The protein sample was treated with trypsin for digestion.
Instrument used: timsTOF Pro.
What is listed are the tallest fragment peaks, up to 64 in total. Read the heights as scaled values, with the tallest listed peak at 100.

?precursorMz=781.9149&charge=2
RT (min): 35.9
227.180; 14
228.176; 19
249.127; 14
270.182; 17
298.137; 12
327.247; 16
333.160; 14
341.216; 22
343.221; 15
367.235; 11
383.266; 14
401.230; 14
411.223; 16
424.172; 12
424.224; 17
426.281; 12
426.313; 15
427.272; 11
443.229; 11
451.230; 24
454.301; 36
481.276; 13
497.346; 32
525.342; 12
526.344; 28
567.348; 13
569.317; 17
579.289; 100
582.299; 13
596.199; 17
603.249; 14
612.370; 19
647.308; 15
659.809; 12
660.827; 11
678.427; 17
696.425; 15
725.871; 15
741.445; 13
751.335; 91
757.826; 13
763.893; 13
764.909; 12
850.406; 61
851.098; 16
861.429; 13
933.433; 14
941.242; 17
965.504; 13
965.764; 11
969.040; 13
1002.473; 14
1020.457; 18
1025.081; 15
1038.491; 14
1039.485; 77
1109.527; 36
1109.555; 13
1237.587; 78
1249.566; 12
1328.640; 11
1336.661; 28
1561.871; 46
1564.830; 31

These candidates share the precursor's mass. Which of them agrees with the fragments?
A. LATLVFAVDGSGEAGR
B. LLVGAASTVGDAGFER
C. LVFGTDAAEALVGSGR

Pick B, LLVGAASTVGDAGFER. Matched fragment ions of the b and y series: 0 for A, 13 for B and 0 for C.

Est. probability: 0.99
Identified fragments:
| m/z | ion |
|---|---|
| 227.180 | b2 |
| 270.182 | internal LVG |
| 341.216 | internal LVGA |
| 383.266 | b4 |
| 451.230 | y3 |
| 454.301 | b5 |
| 497.346 | a6 |
| 525.342 | b6 |
| 579.289 | y5 |
| 612.370 | b7 |
| 751.335 | y7 |
| 850.406 | y8 |
| 933.433 | y9-H2O |
| 1020.457 | y10-H2O |
| 1038.491 | y10 |
| 1109.527 | y11 |
| 1237.587 | y13 |
| 1336.661 | y14 |